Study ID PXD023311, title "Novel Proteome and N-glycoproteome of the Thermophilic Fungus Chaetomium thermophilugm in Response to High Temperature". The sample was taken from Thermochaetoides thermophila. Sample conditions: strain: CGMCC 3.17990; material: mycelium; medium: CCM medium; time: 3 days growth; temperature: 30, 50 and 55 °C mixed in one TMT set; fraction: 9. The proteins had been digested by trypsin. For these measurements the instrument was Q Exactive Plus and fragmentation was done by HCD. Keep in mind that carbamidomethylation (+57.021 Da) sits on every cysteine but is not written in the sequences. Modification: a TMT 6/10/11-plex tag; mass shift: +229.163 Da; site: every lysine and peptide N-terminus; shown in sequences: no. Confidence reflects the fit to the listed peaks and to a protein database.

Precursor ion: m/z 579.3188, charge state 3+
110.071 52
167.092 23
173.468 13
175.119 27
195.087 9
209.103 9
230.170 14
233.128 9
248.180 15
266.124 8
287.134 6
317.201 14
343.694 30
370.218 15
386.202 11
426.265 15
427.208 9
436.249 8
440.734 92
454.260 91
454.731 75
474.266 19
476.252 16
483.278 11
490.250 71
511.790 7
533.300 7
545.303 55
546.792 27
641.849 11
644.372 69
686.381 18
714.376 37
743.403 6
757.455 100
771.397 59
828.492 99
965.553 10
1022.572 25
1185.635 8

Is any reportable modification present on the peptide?
None to report.

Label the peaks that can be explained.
{"Imm-H": 110.071, "int(GH-CO)": 167.092, "y1": 175.119, "int(GH)": 195.087, "int(HA)": 209.103, "tag ion": 230.170, "int(GHA)": 266.124, "y2-NH3": 287.134, "b1": 317.201, "b5++": 386.202, "a2": 426.265, "b2-H2O": 436.249, "b2": 454.260, "b6++": 454.731, "y4": 474.266, "y9++": 483.278, "b7++": 490.250, "y10++": 511.790, "b3-H2O": 533.300, "y5": 545.303, "b8++": 546.792, "y12++": 641.849, "y6": 644.372, "a4": 686.381, "b4": 714.376, "a5": 743.403, "y7": 757.455, "b5": 771.397, "y8": 828.492, "y9": 965.553, "y10": 1022.572, "y11": 1185.635}

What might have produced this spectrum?
SHPYGHALVAGIER (confidence 99%)

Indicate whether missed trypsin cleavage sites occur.
No missed sites.